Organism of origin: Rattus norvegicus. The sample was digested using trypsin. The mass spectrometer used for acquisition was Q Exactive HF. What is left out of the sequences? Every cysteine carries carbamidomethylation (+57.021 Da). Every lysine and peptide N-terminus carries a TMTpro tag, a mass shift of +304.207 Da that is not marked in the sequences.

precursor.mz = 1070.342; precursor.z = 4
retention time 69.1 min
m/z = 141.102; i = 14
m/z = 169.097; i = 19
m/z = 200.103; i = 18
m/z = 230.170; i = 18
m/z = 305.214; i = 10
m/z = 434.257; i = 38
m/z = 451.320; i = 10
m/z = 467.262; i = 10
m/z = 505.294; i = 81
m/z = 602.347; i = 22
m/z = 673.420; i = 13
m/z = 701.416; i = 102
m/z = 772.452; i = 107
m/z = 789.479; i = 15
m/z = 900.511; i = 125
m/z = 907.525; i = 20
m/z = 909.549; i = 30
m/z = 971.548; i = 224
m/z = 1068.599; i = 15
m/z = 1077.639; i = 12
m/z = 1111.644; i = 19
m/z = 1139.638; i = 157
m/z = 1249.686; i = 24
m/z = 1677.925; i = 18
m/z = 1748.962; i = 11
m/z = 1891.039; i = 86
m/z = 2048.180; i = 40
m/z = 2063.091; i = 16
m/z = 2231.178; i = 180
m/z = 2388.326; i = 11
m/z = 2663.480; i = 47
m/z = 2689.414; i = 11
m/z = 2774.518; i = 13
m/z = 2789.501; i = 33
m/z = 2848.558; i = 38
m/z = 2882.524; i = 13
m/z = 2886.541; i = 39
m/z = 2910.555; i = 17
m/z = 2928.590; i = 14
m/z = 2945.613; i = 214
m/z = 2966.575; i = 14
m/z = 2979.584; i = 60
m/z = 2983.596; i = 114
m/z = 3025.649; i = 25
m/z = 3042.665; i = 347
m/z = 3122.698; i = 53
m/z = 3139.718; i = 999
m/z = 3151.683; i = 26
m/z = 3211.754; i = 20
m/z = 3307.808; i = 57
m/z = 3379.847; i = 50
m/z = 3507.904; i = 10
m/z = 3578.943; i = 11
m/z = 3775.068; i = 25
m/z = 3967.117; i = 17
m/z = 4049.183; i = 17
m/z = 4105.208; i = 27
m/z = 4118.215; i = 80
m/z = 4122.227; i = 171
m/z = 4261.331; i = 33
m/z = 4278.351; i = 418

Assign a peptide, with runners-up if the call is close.
- EAPVAQAPAPPPGQKPAGDAAAGSGSGVLGRPVMEK	99%

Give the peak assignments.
{"141.10": "int AP-CO", "169.10": "int AP", "200.10": "int AQ", "305.21": "tag ion", "434.26": "b1", "451.32": "y1", "467.26": "int PVAQA", "505.29": "b2", "602.35": "b3", "673.42": "a4", "701.42": "b4", "772.45": "b5", "900.51": "b6", "907.53": "y5", "909.55": "int PPPGQK", "971.55": "b7", "1068.60": "b8", "1111.64": "a9", "1139.64": "b9", "1677.93": "y14", "1748.96": "y15", "1891.04": "y17", "2048.18": "b15", "2063.09": "y19", "2231.18": "y21", "2388.33": "b19", "2663.48": "y22", "2774.52": "y23-NH3", "2848.56": "y24", "2945.61": "y25", "3025.65": "y26-NH3", "3042.67": "y26", "3122.70": "y27-NH3", "3139.72": "y27", "3307.81": "y29", "4278.35": "precursor"}

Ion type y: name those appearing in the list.
y1, y5, y14, y15, y17, y19, y21, y22, y24, y25, y26, y27 and y29.

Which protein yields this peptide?
Protein bassoon (Bsn, O88778), residues 2315 to 2350.

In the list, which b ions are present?
b1, b2, b3, b4, b5, b6, b7, b8, b9, b15 and b19.

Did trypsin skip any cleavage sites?
No site was missed.